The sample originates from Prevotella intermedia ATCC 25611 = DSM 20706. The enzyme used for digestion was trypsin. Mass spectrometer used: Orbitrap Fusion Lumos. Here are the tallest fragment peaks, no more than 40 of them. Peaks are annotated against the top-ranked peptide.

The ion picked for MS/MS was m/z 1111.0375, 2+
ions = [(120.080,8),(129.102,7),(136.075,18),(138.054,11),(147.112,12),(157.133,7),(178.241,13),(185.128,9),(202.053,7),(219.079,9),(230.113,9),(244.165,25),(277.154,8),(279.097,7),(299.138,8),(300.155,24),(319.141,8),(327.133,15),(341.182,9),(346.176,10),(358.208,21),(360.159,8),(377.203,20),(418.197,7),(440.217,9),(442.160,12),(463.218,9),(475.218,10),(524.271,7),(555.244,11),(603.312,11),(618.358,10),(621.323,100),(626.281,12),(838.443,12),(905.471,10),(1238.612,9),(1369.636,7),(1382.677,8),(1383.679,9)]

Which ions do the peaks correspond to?
147.11  y1
377.20  y3
524.27  y4
621.32  y5
905.47  y8
1238.61  y11
1369.64  y12
185.13  b2
300.16  b3
463.22  b4
626.28  b5
129.10  y1-H2O
603.31  y5-H2O
157.13  a2
277.15  YL internal
279.10  DY internal
299.14  YY-CO internal
319.14  FGN internal
327.13  YY internal
346.18  PFT internal
360.16  LMD internal
440.22  YYL internal
442.16  DYY internal
475.22  PFTE internal
555.24  LDYY internal
120.08  imm(F)
136.08  imm(Y)

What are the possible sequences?
ALDYYLLMDAFGNIPFTEK - probable

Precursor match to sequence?
Referenced to the computed m/z of 1111.0479, the error is -9.4 ppm.

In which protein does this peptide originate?
RagB/SusD family nutrient uptake outer membrane protein (CTM46_03475, A0A2D3LMG8), residues 158 to 176; it is shared, with other genes numbering 10.

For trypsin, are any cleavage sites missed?
None.